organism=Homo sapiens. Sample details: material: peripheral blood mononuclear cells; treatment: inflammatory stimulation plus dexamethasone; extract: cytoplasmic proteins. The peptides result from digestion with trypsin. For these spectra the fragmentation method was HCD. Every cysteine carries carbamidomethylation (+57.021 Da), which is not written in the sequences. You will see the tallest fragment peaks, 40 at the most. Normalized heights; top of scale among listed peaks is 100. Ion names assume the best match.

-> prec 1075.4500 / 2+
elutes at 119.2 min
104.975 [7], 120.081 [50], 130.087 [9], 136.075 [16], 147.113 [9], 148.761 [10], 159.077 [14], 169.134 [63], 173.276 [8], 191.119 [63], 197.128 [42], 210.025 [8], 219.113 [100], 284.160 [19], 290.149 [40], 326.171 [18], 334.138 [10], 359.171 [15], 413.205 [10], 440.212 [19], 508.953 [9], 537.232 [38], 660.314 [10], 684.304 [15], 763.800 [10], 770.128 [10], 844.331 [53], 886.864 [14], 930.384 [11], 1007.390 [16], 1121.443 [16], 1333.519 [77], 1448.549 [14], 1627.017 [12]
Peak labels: 147.113 y1 | 537.232 y4 | 684.304 y5 | 844.331 y6 | 1007.390 y7 | 1121.443 y8 | 1333.519 y10 | 886.864 y14++ | 930.384 y15++ | 219.113 b2 | 290.149 b3 | 130.087 y1-NH3 | 359.171 b4-H2O | 191.119 a2 | 159.077 int AS | 169.134 int PV-CO | 197.128 int PV | 284.160 int SPV | 326.171 int PVE | 413.205 int SPVE | 440.212 int PVEN | 120.081 imm. F | 136.075 imm. Y
Matches:
1) AFASPVENPDNYCFCTEK isolated at M+1	likely, 65%
2) AFASPVEN[+0.9840]PDNYCFCTEK	unlikely, 25%
Precursor neutral mass: 2148.885 Da (M+1 peak)